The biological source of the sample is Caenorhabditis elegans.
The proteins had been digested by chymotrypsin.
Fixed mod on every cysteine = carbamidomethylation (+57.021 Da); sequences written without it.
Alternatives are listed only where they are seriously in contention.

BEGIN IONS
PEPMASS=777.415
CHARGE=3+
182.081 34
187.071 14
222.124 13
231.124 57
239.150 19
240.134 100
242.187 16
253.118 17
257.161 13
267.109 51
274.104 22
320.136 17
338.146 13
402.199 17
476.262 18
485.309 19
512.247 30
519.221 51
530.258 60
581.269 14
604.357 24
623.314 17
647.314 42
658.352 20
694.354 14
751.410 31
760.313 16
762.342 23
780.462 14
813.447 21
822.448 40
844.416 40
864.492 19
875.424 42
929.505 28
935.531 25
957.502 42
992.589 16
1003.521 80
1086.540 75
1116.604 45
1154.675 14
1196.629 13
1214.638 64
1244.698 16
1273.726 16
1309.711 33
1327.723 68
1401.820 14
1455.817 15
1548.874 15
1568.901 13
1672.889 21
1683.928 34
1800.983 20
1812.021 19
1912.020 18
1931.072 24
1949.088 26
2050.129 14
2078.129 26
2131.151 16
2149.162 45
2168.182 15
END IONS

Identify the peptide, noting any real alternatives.
SGEKQKGEIEKIKIDKHEAY (0.99)

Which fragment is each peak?
1003.52 (y8) | 1086.54 (b10) | 1327.72 (b12) | 1214.64 (b11) | 530.26 (b5) | 519.22 (y4) | 267.11 (int. HE) | 1116.60 (y9) | 2149.16 (b19) | 957.50 (b9) | 647.31 (y5) | 875.42 (y7) | 844.42 (b8) | 1683.93 (b15) | 182.08 (y1) | 1309.71 (b12-H2O) | 512.25 (b5-H2O) | 929.51 (a9) | 1949.09 (b17) | 2078.13 (b18) | 1931.07 (b17-H2O) | 762.34 (y6) | 274.10 (b3) | 1672.89 (y14) | 658.35 (b6) | 1800.98 (y15) | 485.31 (int. KIDK) | 1812.02 (b16) | 1912.02 (y16-NH3) | 253.12 (y2) | 402.20 (b4) | 320.14 (int. HEA-H2O) | 2131.15 (b19-H2O) | 1244.70 (y10) | 242.19 (int. KI) | 2168.18 (y18-H2O) | 1455.82 (b13) | 187.07 (int. GE) | 2050.13 (a18) | 338.15 (int. HEA) | 257.16 (int. KQ) | 1568.90 (b14) | 1196.63 (b11-H2O)

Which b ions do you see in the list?
b3, b4, b5, b6, b8, b9, b10, b11, b12, b13, b14, b15, b16, b17, b18 and b19.

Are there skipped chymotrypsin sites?
The peptide contains none.

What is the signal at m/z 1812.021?
The ion observed at m/z 1812.021 is b16. It represents the first 16 residues (SGEKQKGEIEKIKIDK), charge 1+.